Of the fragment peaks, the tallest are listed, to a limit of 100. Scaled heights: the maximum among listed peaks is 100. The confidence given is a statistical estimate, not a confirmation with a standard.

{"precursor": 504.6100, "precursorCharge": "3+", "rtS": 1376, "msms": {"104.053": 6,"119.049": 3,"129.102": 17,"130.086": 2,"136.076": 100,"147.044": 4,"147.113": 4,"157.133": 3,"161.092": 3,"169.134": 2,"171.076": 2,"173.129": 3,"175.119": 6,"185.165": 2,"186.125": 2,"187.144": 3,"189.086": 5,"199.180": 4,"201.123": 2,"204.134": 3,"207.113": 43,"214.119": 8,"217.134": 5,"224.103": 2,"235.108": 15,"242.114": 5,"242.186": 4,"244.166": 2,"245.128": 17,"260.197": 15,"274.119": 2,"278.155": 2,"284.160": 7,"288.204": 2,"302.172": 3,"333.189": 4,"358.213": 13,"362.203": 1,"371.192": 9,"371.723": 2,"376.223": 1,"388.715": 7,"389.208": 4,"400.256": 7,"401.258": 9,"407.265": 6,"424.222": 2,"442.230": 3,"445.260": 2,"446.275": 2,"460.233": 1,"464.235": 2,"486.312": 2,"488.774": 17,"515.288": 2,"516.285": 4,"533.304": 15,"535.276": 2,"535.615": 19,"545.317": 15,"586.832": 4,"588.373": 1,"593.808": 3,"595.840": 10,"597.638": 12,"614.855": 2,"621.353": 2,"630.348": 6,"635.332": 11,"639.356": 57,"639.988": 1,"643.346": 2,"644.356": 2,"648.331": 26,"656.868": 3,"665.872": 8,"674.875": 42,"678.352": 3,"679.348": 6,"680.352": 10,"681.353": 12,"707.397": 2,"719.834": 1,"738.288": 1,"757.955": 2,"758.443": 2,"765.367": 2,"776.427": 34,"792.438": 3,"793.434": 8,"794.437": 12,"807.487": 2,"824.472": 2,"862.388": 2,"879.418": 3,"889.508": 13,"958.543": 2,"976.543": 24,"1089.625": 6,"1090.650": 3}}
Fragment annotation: 175.119 is y1; 333.189 is y3; 446.275 is y4; 533.304 is y5; 648.331 is y6; 776.427 is y7; 388.715 is y7++; 889.508 is y8; 445.260 is y8++; 976.543 is y9; 488.774 is y9++; 1089.625 is y10; 545.317 is y10++; 595.840 is y11++; 639.356 is y12++; 674.875 is y13++; 235.108 is b2; 515.288 is y5-H2O; 586.832 is y11-H2O++; 630.348 is y12-H2O++; 665.872 is y13-H2O++; 207.113 is a2; 161.092 is int(ST-CO); 171.076 is int(ST-H2O); 173.129 is int(LS-CO); 189.086 is int(ST); 201.123 is int(LS); 242.186 is int(IK); 284.160 is int(STL-H2O); 302.172 is int(STL); 136.076 is imm Y
Best hit: YASTLSIKDSLSAR (prob. 99%)
Modifications: none
Matched intensity: 60%
Cleavages seen: 12 of 13
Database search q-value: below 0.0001
Protein match: Tetratricopeptide repeat protein (Amuc_0543, B2UP11)
Protein positions: 106-119
Observed mass: 1510.808 Da
Stretches of unproven order: S12-A13

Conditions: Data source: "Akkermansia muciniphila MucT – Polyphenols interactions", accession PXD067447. The sample originates from Akkermansia muciniphila ATCC BAA-835. Sample conditions: strain: MucT (ATCC BAA-835); material: cells; medium: basal medium; treatment: vehicle control; time: 21 h. Proteolysis: trypsin. The instrument was Orbitrap Exploris 480, and the fragmentation method was HCD.